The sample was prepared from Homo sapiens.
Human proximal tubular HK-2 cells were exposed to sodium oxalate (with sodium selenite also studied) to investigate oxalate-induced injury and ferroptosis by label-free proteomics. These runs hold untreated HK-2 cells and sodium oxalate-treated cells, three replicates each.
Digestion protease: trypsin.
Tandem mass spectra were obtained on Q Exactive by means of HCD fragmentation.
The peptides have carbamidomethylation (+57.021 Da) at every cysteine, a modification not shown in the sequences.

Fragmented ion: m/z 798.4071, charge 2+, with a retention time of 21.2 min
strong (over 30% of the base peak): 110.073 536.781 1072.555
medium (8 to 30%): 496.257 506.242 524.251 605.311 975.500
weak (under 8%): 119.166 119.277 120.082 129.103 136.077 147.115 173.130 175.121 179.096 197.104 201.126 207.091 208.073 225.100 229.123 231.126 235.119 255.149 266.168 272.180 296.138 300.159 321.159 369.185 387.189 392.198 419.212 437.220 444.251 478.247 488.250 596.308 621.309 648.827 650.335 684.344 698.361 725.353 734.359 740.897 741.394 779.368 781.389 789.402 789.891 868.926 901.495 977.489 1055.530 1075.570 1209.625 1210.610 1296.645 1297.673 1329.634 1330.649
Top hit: DIASHPPVEGSYAPR
Estimated probability: 99%
Other possibilities: none close
Chemical formula: C70H106N20O23; Precursor mass error: +16.1 ppm; Protein: Staphylococcal nuclease domain-containing protein 1 (SND1, Q7KZF4); Residues: 717-731; Organism: Homo sapiens; Specificity: one end was not made by the enzyme
Peaks accounted for: imm. H 110.07 | imm. Y 136.08 | y1 175.12 | SH-CO internal 197.10 | a2 201.13 | SH-H2O internal 207.09 | SH internal 225.10 | b2 229.12 | y2-NH3 255.15 | ASH internal 296.14 | b3 300.16 | b4-H2O 369.19 | b4 387.19 | y9^2 488.25 | a5 496.26 | b5-H2O 506.24 | b5 524.25 | y10^2 536.78 | y11-H2O^2 596.31 | y11^2 605.31 | b6 621.31 | y12^2 648.83 | y6 650.34 | y13^2 684.34 | y14^2 740.90 | y14^2 iso1 741.39 | y7 779.37 | precursor-H2O^2 789.40 | precursor-NH3^2 789.89 | y9 975.50 | y10-NH3 1055.53 | y10 1072.56 | y11 1209.63 | y12 1296.65